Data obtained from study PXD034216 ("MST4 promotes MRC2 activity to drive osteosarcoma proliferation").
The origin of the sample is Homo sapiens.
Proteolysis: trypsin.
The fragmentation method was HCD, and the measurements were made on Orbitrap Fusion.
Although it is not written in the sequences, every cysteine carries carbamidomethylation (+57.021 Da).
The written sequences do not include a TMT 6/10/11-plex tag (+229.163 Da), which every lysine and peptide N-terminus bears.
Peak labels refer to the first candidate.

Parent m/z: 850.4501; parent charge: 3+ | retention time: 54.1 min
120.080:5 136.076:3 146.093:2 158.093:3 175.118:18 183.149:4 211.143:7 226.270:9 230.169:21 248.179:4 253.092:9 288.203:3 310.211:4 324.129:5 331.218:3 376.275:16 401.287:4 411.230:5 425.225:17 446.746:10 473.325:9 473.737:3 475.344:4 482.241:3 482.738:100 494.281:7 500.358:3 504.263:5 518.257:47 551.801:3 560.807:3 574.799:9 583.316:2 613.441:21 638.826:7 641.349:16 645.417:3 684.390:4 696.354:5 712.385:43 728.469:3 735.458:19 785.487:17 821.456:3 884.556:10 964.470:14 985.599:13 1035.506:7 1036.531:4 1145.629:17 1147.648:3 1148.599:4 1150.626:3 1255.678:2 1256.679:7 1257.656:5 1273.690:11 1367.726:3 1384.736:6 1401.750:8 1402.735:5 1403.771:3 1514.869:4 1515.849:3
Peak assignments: 175.12 -> y1, 288.20 -> y2, 401.29 -> y3, 500.36 -> y4, 613.44 -> y5, 728.47 -> y6, 785.49 -> y7, 884.56 -> y8, 985.60 -> y9, 1145.63 -> y10, 1273.69 -> y11, 1401.75 -> y12, 331.22 -> b1, 494.28 -> b2, 641.35 -> b3, 712.39 -> b4, 425.23 -> b5^2, 964.47 -> b6, 482.74 -> b6^2, 1035.51 -> b7, 518.26 -> b7^2, 1148.60 -> b8, 574.80 -> b8^2, 638.83 -> b9^2, 158.09 -> y1-NH3, 1255.68 -> y11-H2O, 473.74 -> b6-H2O^2, 684.39 -> a4, 253.09 -> int(HD), 324.13 -> int(AHD), 120.08 -> Imm-F, 136.08 -> Imm-Y, 230.17 -> whole tag
Possible peptides: {"TYFAHDALQQCTVGDIVLLR": "very strong, 99%"}
Mods: only the fixed ones | Calculated mass: 2548.3311 Da | Intensity explained: 74% | Backbone bonds with an ion: 19 of 19 | From protein: Small ribosomal subunit protein uS17m (MRPS17, Q9Y2R5) | Protein's organism: Homo sapiens | Residues whose order the peaks leave open: none